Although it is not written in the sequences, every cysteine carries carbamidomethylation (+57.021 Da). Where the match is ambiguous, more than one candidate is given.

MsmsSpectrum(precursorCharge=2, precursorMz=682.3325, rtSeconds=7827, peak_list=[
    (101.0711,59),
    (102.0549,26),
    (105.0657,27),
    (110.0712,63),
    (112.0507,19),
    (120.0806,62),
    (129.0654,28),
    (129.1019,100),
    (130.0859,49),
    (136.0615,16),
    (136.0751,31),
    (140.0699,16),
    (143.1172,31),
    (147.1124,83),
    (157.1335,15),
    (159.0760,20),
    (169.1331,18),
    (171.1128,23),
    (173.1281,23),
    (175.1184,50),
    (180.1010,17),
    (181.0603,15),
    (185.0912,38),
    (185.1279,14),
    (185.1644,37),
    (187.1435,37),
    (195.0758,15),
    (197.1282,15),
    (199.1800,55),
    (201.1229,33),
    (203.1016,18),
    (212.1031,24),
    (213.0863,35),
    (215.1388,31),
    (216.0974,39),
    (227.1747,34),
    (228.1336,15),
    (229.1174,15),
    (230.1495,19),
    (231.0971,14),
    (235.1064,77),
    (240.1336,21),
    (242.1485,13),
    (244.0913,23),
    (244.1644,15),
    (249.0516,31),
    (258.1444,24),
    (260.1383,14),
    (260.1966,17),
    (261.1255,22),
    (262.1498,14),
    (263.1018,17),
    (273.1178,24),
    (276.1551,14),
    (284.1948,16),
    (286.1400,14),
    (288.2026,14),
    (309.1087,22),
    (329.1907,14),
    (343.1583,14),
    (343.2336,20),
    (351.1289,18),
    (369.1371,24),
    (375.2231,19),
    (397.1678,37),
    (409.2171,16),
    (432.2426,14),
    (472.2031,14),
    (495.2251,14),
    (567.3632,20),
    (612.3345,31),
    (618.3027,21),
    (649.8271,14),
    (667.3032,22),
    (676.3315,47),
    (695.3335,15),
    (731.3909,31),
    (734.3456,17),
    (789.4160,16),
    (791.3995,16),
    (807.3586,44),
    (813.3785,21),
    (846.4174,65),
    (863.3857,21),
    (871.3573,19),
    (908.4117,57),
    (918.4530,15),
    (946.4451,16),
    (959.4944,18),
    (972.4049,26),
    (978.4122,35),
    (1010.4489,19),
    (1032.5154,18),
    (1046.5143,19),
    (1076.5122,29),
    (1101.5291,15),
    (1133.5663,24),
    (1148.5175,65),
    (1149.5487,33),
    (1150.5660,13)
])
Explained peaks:
| m/z | ion |
|---|---|
| 102.0549 | a1 |
| 129.1019 | y1-H2O |
| 130.0859 | y1-NH3 |
| 147.1124 | y1 |
| 203.1016 | a2 |
| 213.0863 | b2-H2O |
| 231.0971 | b2 |
| 258.1444 | y2-H2O |
| 276.1551 | y2 |
| 375.2231 | y3 |
| 618.3027 | y5 |
| 731.3909 | y6 |
| 846.4174 | y7 |
| 959.4944 | y8 |
| 972.4049 | b9-NH3 |
| 1133.5663 | y10 |
Peptide: ETSSLDLNEVEK
Match probability: 99%
Close rivals: none close
Chemical formula: C56H94N14O25 | Theoretical neutral mass: 1362.6515 Da | Intensity explained: 21% | Backbone bonds with an ion: 8 of 11 | Precursor neutral mass: 1362.650 Da

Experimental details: The biological source of the sample is Danio rerio. Sample details: material: whole brain homogenate. The digesting enzyme was trypsin. Acquisition instrument: Q Exactive.